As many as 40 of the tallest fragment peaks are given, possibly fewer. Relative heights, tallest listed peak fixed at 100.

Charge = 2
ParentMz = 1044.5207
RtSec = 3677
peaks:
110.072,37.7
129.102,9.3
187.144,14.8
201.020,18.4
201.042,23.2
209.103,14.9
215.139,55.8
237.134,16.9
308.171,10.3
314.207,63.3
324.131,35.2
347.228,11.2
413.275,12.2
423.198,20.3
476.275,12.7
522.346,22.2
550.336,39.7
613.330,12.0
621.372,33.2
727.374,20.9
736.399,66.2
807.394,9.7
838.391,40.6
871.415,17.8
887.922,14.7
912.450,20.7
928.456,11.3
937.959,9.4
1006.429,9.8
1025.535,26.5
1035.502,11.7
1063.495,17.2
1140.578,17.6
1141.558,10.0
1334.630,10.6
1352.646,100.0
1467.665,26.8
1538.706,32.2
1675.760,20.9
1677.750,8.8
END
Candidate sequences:
1. TLVVHADPDDLGQGGHELSK: 99%
Molecular formula: C89H142N26O32
Precursor mass error: -0.7 ppm
Explained intensity: 85%
Bond coverage: 12 of 19
Protein match: Superoxide dismutase [Cu-Zn] (A0A076G467)
Residues: 115-134
Organism: Tenebrio molitor
Residues the ladder does not order: T1-L2, P8-D10, G12-Q13, L18-K20
Identified fragments: 1352.646 y13+ | 736.399 b7+ | 314.207 b3+ | 215.139 b2+ | 838.391 y16++ | 550.336 b5+ | 110.072 immonium H | 324.131 internal HAD | 621.372 b6+ | 1538.706 y15+ | 1467.665 y14+ | 1025.535 y10+ | 727.374 y7+ | 1675.760 y16+ | 912.450 y9+ | 423.198 internal VHAD | 871.415 b17++ | 1063.495 b10+ | 237.134 internal VH | 209.103 internal HA | 187.144 a2+ | 887.922 y17++ | 476.275 y4+ | 413.275 b4+ | 613.330 y5+ | 928.456 y18-H2O++ | 347.228 y3+ | 1334.630 y13-H2O+ | 308.171 internal VHA | 129.102 y1-H2O+

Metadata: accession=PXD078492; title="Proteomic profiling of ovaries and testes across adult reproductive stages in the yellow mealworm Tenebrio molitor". The biological material was derived from Tenebrio molitor. Gonad proteins digested to peptides; EASY-nLC 1200 with C18 trap and 15 cm analytical column, 120-min gradient, Q Exactive HF, data-dependent acquisition. Sample details: material: ovary; time: 1 days post-eclosion. Peptides were produced with trypsin as the protease. MS/MS on Q Exactive HF, fragmentation by HCD.